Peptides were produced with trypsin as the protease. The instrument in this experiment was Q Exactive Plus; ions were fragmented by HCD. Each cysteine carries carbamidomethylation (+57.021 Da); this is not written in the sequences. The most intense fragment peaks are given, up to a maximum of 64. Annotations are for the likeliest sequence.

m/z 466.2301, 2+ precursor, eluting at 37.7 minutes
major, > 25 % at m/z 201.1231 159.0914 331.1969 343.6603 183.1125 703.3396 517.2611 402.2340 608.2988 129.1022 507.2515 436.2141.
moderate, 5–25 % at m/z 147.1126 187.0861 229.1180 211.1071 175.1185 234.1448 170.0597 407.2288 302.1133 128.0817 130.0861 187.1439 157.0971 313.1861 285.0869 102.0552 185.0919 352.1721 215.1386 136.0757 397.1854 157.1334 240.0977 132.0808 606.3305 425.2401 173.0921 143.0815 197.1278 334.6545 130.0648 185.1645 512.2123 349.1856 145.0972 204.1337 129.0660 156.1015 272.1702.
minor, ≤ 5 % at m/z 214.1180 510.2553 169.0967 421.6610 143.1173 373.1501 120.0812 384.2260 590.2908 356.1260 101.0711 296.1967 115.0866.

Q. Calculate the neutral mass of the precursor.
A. 930.446 Da, calculated as (m/z − 1.00728) × 2.

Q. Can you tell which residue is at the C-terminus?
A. That is lysine (K).

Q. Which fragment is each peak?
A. 147.1126: y1, 234.1448: y2, 331.1969: y3, 402.2340: y4, 517.2611: y5, 703.3396: y6, 352.1721: y6++, 229.1180: b2, 129.1022: y1-H2O, 130.0861: y1-NH3, 313.1861: y3-H2O, 384.2260: y4-H2O, 343.6603: y6-NH3++, 211.1071: b2-H2O, 397.1854: b3-H2O, 512.2123: b4-H2O, 102.0552: a1, 201.1231: a2, 157.0971: int. PS-CO, 169.0967: int. AP, 185.0919: int. PS, 302.1133: int. WD, 373.1501: int. WDA, 159.0914: imm. W

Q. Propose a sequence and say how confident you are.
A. EVWDAPSK
How sure: high

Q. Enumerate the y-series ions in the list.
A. y1, y2, y3, y4, y5 and y6.

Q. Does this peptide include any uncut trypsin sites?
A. The peptide contains none.

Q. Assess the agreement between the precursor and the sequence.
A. Taking 466.2296 as the calculated m/z, the error equals +1.0 ppm.